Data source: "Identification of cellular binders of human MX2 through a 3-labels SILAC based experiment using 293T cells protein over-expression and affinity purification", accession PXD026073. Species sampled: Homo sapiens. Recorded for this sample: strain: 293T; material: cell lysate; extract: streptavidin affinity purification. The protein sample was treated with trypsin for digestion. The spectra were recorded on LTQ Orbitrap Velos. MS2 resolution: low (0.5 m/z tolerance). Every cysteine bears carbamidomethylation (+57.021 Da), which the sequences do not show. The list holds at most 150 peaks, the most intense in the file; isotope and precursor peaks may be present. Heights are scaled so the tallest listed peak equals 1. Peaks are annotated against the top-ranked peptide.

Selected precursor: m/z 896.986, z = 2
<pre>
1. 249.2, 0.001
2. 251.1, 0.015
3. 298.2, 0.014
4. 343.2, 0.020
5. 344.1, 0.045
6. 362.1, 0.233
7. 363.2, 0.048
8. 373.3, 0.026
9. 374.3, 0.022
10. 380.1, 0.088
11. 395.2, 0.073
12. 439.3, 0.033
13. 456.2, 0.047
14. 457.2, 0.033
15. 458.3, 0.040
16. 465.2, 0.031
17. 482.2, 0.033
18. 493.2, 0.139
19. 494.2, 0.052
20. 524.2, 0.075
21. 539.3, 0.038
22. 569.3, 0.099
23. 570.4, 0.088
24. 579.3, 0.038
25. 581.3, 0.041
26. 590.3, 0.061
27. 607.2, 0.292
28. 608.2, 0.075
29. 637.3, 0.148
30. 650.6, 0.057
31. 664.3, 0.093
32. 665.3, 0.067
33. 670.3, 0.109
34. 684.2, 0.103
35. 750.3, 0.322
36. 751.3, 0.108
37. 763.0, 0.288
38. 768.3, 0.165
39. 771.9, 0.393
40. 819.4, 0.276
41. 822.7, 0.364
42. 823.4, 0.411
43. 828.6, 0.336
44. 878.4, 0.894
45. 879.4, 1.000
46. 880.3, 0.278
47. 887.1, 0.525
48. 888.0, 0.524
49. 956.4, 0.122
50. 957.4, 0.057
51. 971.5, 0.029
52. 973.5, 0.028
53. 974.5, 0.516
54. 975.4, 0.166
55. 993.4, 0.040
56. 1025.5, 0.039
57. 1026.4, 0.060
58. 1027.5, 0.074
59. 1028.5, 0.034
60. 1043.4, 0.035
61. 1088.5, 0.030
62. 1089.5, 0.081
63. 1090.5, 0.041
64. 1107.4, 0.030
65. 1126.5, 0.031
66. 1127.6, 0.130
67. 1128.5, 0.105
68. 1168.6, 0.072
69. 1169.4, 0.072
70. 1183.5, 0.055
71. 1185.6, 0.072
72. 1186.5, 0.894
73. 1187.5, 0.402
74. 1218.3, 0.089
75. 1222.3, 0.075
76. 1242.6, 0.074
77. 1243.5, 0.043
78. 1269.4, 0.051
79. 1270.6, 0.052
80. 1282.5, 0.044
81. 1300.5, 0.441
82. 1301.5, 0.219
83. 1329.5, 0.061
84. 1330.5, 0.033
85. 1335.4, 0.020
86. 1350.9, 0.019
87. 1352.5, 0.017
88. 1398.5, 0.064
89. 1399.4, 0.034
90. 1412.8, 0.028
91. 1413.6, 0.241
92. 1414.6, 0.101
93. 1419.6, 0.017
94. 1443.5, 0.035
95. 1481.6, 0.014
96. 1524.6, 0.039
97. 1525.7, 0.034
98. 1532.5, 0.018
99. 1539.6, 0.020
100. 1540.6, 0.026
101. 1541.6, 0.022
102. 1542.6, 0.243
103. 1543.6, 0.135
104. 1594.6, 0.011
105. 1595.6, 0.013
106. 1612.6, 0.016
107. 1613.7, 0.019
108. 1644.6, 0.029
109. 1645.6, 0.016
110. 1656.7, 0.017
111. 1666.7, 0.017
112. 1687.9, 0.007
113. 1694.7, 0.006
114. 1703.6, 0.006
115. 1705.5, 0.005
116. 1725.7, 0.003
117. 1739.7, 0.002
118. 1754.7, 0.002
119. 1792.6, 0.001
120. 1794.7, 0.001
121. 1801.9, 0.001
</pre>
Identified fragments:
  395.2 y_3+ +TLR[Label:13C(6)]
  524.2 y_4+ +E
  637.3 y_5+ +I
  750.3 y_6+ +I
  974.5 y_8+ +HS
  1089.5 y_9+ +D
  1186.5 y_10+ +P
  1300.5 y_11+ +N
  1413.6 y_12+ +I
  1542.6 y_13+ +E
  771.9 y_13++
  828.6 y_14++ +L
  380.1 b_3+ +HLE
  493.2 b_4+ +I
  607.2 b_5+ +N
  1043.4 b_9+
  1269.4 b_11+ +II
  1398.5 b_12+ +E
  1168.6 y_10-H2O+
  1282.5 y_11-H2O+
  1524.6 y_13-H2O+
  763.0 y_13-H2O++
  362.1 b_3-H2O+
  590.3 b_5-NH3+
  1025.5 b_9-H2O+
  1026.4 b_9-NH3+
  465.2 a_4+
  579.3 a_5+
  819.4 b_7+ or y_7-H2O+
  956.4 b_8+ or y_8-H2O+
  363.2 b_3-H2O+ isotope
  494.2 b_4+ isotope
  608.2 b_5+ isotope
  751.3 y_6+ isotope
  975.4 y_8+ isotope
  1090.5 y_9+ isotope
  1187.5 y_10+ isotope
  1301.5 y_11+ isotope
  1399.4 b_12+ isotope
  1414.6 y_12+ isotope
  1543.6 y_13+ isotope
First choice: HLEINPDHSIIETLR[Label:13C(6)] 0.99
Monoisotopic mass: 1791.9575 Da
Cleavages seen: 11 of 14
Species: Homo sapiens
Observed mass: 1791.957 Da